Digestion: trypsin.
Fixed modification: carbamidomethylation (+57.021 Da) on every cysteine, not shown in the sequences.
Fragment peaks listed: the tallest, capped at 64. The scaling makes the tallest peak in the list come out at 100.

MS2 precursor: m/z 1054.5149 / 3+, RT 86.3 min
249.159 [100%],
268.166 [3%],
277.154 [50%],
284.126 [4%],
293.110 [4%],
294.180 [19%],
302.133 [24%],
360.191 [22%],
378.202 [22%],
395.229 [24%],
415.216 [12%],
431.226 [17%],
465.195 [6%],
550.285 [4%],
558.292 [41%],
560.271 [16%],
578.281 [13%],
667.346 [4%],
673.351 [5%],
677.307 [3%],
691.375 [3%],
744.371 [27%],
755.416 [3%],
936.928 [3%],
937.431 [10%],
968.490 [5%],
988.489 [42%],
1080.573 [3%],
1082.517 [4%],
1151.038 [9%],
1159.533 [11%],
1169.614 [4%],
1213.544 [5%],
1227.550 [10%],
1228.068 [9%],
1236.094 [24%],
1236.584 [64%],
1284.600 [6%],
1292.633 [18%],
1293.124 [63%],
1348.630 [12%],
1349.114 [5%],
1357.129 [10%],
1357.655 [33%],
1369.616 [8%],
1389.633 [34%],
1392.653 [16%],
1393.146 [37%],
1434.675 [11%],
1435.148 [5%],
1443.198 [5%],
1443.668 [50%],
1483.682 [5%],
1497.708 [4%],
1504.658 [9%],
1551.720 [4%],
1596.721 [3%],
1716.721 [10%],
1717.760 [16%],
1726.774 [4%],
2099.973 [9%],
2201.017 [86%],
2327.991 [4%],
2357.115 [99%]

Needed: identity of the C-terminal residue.
Lysine, symbol K.

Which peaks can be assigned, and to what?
[(294.180, "y2"), (395.229, "y3"), (558.292, "y4"), (744.371, "y5"), (988.489, "y7"), (1389.633, "y11"), (1504.658, "y12"), (936.928, "y15²⁺"), (2099.973, "y17"), (2201.017, "y18"), (2357.115, "y20"), (1236.094, "y21²⁺"), (1292.633, "y22²⁺"), (1357.129, "y23²⁺"), (1392.653, "y24²⁺"), (1443.198, "y25²⁺"), (277.154, "b2"), (378.202, "b3"), (578.281, "b5"), (1434.675, "b25²⁺"), (1348.630, "y23-NH3²⁺"), (360.191, "b3-H2O"), (431.226, "b4-H2O"), (560.271, "b5-H2O"), (673.351, "b6-H2O"), (249.159, "a2"), (550.285, "a5"), (284.126, "int TAE-H2O"), (302.133, "int TAE"), (415.216, "int LTAE"), (1393.146, "y24²⁺ iso1")]

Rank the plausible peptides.
YLTAELNGVTNLRPDDTEGNPFWYTFK (0.99)

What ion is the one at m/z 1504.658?
The m/z 1504.658 peak is y12, meaning the last 12 residues (DTEGNPFWYTFK), charge 1+.

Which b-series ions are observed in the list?
b2, b3, b5 and b25.

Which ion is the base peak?
m/z 249.159 is identified as a2, representing the first 2 residues (YL), charge 1+, minus CO.

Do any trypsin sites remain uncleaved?
None.